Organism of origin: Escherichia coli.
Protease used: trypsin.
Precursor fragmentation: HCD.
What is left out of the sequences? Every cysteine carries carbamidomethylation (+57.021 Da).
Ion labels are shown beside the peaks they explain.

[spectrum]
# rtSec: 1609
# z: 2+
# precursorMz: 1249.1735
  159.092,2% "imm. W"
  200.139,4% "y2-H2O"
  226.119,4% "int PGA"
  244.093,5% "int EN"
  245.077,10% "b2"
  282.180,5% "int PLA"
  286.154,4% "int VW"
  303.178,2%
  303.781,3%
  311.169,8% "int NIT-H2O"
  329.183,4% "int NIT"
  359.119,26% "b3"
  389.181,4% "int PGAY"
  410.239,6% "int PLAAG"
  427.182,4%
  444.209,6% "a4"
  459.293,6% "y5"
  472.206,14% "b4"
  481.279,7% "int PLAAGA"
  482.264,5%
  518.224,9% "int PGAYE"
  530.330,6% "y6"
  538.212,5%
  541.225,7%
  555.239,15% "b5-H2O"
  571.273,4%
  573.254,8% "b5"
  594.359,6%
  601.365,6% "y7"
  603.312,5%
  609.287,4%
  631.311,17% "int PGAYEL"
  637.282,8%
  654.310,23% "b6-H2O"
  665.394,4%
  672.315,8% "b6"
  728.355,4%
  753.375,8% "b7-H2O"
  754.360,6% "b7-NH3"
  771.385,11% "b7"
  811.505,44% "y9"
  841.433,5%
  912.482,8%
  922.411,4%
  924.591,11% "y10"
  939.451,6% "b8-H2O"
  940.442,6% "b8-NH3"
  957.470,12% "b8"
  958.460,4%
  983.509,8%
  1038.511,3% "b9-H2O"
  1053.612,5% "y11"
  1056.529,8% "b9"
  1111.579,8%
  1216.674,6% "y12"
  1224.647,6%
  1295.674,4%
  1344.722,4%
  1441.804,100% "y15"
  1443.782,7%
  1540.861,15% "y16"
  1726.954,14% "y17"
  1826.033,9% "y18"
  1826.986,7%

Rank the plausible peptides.
DENITVVWVPGAYELPLAAGALAK
Reliability: 99%

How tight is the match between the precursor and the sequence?
Since the calculated m/z is 1249.1705, the error works out to +2.4 ppm.

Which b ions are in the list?
b2, b3, b4, b5, b6, b7, b8 and b9.